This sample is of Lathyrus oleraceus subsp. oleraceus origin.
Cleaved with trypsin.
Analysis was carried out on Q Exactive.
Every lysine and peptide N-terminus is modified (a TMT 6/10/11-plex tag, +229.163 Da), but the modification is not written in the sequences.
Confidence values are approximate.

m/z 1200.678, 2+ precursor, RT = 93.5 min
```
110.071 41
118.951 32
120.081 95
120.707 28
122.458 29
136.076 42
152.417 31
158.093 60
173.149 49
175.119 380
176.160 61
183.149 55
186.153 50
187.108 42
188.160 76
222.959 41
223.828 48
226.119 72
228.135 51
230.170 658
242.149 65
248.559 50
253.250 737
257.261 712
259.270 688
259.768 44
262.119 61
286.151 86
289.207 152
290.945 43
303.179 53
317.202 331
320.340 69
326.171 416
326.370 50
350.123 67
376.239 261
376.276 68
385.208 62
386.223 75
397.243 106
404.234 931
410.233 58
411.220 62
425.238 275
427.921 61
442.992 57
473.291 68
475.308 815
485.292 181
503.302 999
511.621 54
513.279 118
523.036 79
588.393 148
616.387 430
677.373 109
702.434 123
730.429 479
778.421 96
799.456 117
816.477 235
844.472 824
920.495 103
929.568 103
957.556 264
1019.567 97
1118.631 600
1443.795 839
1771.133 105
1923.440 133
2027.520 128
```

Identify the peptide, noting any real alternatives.
#1 SSVINNLPLDVVAATFNLQR: 99%

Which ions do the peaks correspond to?
mz,ion
120.081,imm. F
158.093,y_1-NH3+
175.119,y_1+
187.108,internal SV
228.135,internal IN
230.170,tag ion
242.149,internal LQ
262.119,internal FN
286.151,y_2-NH3+
289.207,a_1+
303.179,y_2+
317.202,b_1+
326.171,internal PLD
376.239,a_2+
385.208,internal DVVA
386.223,b_2-H2O+
404.234,b_2+
425.238,internal PLDV
475.308,a_3+
485.292,b_3-H2O+
503.302,b_3+
513.279,y_4-NH3+
588.393,a_4+
616.387,b_4+
677.373,y_5+
702.434,a_5+
730.429,b_5+
778.421,y_6+
816.477,a_6+
844.472,b_6+
920.495,y_8+
929.568,a_7+
957.556,b_7+
1019.567,y_9+
1118.631,y_10+
1443.795,y_13+

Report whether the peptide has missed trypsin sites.
The peptide contains none.

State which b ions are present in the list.
b1, b2, b3, b4, b5, b6 and b7.

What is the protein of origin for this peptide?
Legumin A2 (LEGA2, P15838, Pisum sativum), residues 474 to 493 (not unique: other genes encoding it, 4).

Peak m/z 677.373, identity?
Ion y_5+ is the peak at m/z 677.373: the last 5 residues (FNLQR), charge 1+.